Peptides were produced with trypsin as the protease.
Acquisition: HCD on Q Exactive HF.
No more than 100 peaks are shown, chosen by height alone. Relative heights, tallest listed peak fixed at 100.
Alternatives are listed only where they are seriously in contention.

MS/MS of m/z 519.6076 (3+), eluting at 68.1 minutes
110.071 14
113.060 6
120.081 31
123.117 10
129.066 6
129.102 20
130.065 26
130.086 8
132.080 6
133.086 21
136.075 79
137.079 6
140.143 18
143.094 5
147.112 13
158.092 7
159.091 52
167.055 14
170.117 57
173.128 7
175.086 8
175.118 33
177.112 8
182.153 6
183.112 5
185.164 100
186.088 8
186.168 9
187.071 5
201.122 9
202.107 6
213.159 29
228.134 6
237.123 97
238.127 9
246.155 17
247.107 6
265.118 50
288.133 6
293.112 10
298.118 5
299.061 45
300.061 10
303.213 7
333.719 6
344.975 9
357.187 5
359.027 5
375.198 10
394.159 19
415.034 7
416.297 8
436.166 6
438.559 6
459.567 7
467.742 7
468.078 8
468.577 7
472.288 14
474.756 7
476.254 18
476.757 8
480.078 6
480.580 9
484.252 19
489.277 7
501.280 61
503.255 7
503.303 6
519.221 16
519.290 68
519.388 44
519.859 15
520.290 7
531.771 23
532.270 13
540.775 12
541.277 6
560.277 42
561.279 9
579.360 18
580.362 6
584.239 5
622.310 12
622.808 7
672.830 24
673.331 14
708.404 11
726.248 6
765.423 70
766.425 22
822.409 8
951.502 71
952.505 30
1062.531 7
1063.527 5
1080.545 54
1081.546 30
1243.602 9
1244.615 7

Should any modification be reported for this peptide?
No, nothing to report.

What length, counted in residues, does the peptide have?
Its length is 12 residues.

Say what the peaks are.
175.118	y1
303.213	y2
416.297	y3
579.360	y4
708.404	y5
765.423	y6
951.502	y7
476.254	y7++
1080.545	y8
540.775	y8++
1243.602	y9
622.310	y9++
672.830	y10++
213.159	b2
158.092	y1-NH3
467.742	y7-NH3++
1062.531	y8-H2O
531.771	y8-H2O++
185.164	a2
173.128	int VT-CO
183.112	int VT-H2O
187.071	int GE
201.122	int VT
237.123	int TY-CO
247.107	int TY-H2O
265.118	int TY
293.112	int YE
394.159	int TYE
136.075	Imm-Y
159.091	Imm-W
137.079	Imm-Y isotope
186.168	a2 isotope
238.127	int TY-CO isotope
476.757	y7++ isotope
532.270	y8-H2O++ isotope
541.277	y8++ isotope
580.362	y4 isotope
622.808	y9++ isotope
673.331	y10++ isotope
766.425	y6 isotope
952.505	y7 isotope
1063.527	y8-H2O isotope
1081.546	y8 isotope
1244.615	y9 isotope

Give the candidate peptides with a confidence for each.
IVTYEWGEYLKR (0.99)

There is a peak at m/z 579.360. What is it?
For m/z 579.360, the assignment is y4: the last 4 residues (YLKR), charge 1+.

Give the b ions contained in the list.
b2.